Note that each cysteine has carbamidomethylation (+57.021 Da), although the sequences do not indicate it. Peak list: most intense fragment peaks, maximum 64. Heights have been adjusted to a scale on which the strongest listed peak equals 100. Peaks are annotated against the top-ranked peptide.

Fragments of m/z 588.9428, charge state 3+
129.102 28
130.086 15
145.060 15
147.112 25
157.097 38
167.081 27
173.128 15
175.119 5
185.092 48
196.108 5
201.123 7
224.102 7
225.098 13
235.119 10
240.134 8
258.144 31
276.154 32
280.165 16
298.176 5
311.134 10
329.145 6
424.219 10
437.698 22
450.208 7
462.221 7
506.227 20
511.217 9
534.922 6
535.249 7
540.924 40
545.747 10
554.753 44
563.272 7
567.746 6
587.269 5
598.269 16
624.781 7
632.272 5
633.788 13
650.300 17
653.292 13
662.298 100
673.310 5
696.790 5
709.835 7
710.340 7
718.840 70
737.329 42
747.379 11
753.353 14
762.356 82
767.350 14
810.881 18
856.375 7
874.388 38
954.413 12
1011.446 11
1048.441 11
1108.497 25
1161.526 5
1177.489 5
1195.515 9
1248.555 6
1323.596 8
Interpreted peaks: 147.112 y1 | 276.154 y2 | 462.221 y4 | 650.300 y6 | 737.329 y7 | 874.388 y8 | 437.698 y8²⁺ | 1011.446 y9 | 506.227 y9²⁺ | 1108.497 y10 | 554.753 y10²⁺ | 598.269 y11²⁺ | 633.788 y12²⁺ | 1323.596 y13 | 662.298 y13²⁺ | 718.840 y14²⁺ | 762.356 y15²⁺ | 810.881 y16²⁺ | 540.924 y16³⁺ | 145.060 b2 | 329.145 b4 | 129.102 y1-H2O | 130.086 y1-NH3 | 258.144 y2-H2O | 856.375 y8-H2O | 545.747 y10-H2O²⁺ | 1248.555 y12-H2O | 624.781 y12-H2O²⁺ | 653.292 y13-H2O²⁺ | 709.835 y14-H2O²⁺ | 753.353 y15-H2O²⁺ | 224.102 b3-H2O | 311.134 b4-H2O | 424.219 b5-H2O | 157.097 internal-SP-CO | 167.081 internal-SP-H2O | 173.128 internal-SL-CO | 185.092 internal-SP | 201.123 internal-SL | 225.098 internal-HS | 235.119 internal-PH | 280.165 internal-PSL-H2O | 298.176 internal-PSL | 710.340 y14-H2O²⁺ M+1
Peptide matches:
#1 GSPSLGASPHHSSTGEEK	99%
PTMs: none; Theoretical neutral mass: 1763.8075 Da; Precursor error: -0.5 ppm; Explained intensity: 87%; Cleavages seen: 14 of 17; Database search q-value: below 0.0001; Protein match: Rab11 family-interacting protein 5 (Rab11fip5, Q8R361); Protein positions: 479-496; Precursor neutral mass: 1763.807 Da; Order taken from the database: G1-S2, S13-T14, G15-E16

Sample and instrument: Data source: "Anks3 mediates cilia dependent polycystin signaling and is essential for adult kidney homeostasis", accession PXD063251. The sample under study is from Mus musculus. The protein sample was treated with trypsin for digestion. Instrument = Q Exactive Plus.